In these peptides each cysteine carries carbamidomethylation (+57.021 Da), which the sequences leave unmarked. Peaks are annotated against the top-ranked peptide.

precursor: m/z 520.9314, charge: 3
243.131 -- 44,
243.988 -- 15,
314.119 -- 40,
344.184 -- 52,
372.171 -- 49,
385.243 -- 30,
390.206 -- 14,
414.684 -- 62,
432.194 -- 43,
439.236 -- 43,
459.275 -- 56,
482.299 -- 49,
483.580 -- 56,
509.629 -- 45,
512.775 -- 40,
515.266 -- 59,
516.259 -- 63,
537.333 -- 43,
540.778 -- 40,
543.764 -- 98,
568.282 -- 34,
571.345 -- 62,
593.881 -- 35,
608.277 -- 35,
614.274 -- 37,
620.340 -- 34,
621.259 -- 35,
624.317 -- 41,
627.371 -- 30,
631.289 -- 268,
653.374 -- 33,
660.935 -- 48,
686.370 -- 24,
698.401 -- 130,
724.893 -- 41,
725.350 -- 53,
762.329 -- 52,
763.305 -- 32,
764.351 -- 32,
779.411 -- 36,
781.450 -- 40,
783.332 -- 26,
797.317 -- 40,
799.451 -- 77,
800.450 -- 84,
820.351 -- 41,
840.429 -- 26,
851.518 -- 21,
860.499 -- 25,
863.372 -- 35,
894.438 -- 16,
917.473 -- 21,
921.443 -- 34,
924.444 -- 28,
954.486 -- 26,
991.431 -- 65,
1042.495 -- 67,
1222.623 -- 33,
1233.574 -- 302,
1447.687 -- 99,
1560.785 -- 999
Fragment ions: 516.259 (y4), 631.289 (y5), 762.329 (y6), 863.372 (y7), 432.194 (y7++), 991.431 (y9), 1233.574 (y11), 1447.687 (y12), 627.371 (b5), 698.401 (b6), 799.451 (b7), 614.274 (y5-NH3), 543.764 (y10-H2O++), 608.277 (y11-H2O++), 781.450 (b7-H2O)
Best hit: LK[+86.0368]ELGATMDGFHR
Match confidence: 45%
Measured neutral mass: 1559.772 Da

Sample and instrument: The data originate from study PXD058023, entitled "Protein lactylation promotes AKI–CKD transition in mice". The sample derives from Mus musculus. Sample details: material: kidney. Enzymatic digestion was performed using trypsin. The experiment used timsTOF Pro as its mass spectrometer. Note that fragments of known charge are reported as if singly charged.